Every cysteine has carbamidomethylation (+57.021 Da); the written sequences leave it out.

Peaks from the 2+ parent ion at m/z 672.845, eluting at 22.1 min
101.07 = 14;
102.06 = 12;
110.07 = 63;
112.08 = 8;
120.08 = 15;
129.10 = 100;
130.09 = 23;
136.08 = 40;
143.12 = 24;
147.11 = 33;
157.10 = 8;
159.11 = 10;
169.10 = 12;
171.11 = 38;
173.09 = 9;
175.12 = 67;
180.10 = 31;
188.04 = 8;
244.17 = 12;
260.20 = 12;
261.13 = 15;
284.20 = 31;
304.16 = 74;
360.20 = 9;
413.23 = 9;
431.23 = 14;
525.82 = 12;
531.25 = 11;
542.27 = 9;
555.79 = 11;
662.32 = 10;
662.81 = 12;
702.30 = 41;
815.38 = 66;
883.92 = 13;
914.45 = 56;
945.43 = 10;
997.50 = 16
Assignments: y1 +R = 175.12, y3 +TH = 413.23, y4 +E = 542.27, y5 +C = 702.30, y6 +L = 815.38, y7 +V = 914.45, y8++ +M(ox) = 531.25, b2 +VA = 171.11, b3 +L = 284.20, b4 +M(ox) = 431.23, a2 = 143.12, int. LM(ox) = 261.13, int. LM(ox)V = 360.20, imm E = 102.06, imm H = 110.07
Leading candidate: VALM(ox)VLCETHR [0.99]
Molecular formula: C56H97N17O17S2 | Calculated monoisotopic mass: 1343.6690 Da | Backbone bonds with an ion: 8 of 10 | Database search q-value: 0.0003 | Source protein: Histone-lysine N-methyltransferase EHMT2 (EHMT2, Q96KQ7) | Location: 475-485 | Species: Homo sapiens | Neutral mass: 1343.675 Da | Residues the ladder does not order: V1-A2, T9-H10

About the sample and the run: Sample from Homo sapiens. Conditions of this sample: strain: 5-8F nasopharyngeal carcinoma cell line; material: cell lysate; health: nasopharyngeal carcinoma; extract: anti-EphA2 co-immunoprecipitate, SDS-PAGE in-gel tryptic digest. Digested with trypsin. Instrument: Q Exactive, HCD.